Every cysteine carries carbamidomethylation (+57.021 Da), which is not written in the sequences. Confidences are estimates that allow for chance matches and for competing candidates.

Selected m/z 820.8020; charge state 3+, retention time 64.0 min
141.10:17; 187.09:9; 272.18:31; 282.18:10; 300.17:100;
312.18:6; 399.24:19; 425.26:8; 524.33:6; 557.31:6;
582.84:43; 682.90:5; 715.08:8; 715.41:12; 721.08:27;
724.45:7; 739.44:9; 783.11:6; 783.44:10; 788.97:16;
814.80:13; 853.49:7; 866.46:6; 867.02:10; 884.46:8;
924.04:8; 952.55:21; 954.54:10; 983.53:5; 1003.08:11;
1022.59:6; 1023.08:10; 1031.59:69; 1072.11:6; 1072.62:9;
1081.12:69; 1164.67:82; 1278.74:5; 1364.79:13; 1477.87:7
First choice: LWVGTGNGVVISIPLTETVVLHR
Confidence: 99%
Mods: none
Formula: C113H186N30O31
Monoisotopic mass: 2459.3900 Da
Error: -2.4 ppm
Intensity explained: 90%
Backbone bonds with an ion: 17 of 22
Species: Homo sapiens
Annotated peaks:
141.10:17 = ?; 187.09:9 = ?; 272.18:31 = a2; 282.18:10 = ?; 300.17:100 = b2;
312.18:6 = y2; 399.24:19 = b3; 425.26:8 = y3; 524.33:6 = y4; 557.31:6 = b5;
582.84:43 = y10^2+; 682.90:5 = y12^2+; 715.08:8 = ?; 715.41:12 = ?; 721.08:27 = y21^3+;
724.45:7 = y6; 739.44:9 = y13^2+; 783.11:6 = y22^3+; 783.44:10 = y22^3+ iso1; 788.97:16 = y14^2+;
814.80:13 = p-H2O^3+; 853.49:7 = y7; 866.46:6 = ?; 867.02:10 = y16^2+; 884.46:8 = b9;
924.04:8 = y17^2+; 952.55:21 = y18^2+; 954.54:10 = y8; 983.53:5 = b10; 1003.08:11 = y19^2+;
1022.59:6 = ?; 1023.08:10 = y20-NH3^2+; 1031.59:69 = y20^2+; 1072.11:6 = y21-H2O^2+; 1072.62:9 = y21-H2O^2+ iso1;
1081.12:69 = y21^2+; 1164.67:82 = y10; 1278.74:5 = ?; 1364.79:13 = y12; 1477.87:7 = y13

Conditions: The sample was prepared from Homo sapiens. Cleaved with trypsin. Fragmentation = HCD.